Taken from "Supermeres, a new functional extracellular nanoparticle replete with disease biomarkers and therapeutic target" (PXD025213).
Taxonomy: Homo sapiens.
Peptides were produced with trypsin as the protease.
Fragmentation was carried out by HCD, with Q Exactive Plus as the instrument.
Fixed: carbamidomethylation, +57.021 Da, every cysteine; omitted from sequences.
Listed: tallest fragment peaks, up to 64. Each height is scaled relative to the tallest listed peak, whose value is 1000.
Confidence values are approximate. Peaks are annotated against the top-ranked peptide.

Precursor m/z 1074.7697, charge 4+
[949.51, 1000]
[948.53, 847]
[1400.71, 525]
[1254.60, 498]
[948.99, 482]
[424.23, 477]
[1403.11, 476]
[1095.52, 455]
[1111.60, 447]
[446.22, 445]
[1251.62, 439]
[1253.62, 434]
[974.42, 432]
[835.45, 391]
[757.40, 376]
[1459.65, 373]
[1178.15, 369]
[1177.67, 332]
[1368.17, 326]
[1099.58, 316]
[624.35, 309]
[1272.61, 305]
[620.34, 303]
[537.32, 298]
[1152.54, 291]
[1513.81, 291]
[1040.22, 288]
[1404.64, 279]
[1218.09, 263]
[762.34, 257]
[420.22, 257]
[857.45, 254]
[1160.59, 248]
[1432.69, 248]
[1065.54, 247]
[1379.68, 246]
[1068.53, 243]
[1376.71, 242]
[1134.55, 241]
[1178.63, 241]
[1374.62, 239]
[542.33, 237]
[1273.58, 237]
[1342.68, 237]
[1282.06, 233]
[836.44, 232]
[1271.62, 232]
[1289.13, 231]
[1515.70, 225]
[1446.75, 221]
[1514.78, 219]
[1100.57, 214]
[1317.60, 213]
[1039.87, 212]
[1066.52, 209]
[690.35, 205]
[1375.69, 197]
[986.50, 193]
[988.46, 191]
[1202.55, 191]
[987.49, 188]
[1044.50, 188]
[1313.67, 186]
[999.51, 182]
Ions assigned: 420.22 (y4), 620.34 (y6), 757.40 (y7), 999.51 (y9), 1313.67 (y12), 1400.71 (y13), 1513.81 (y14), 1160.59 (y21(2+)), 1218.09 (y22(2+)), 1253.62 (y23(2+)), 1289.13 (y24(2+)), 1374.62 (b38(3+)), 1068.53 (b9-17), 1515.70 (b13-18)
Best hit: IHFISPNIYCCGAGT[+27.9949]AADTDM[+15.9949]TTQLISSNLELHSLSTGR
Match confidence: 10%
Not ruled out: [+27.9949]-IHFISPNIYCCGAGTAADTDM[+15.9949]TTQLISSNLELHSLSTGR - 10%; IHFIS[+27.9949]PNIYCCGAGTAADTDM[+15.9949]TTQLISSNLELHSLSTGR - 5%; something else - 75%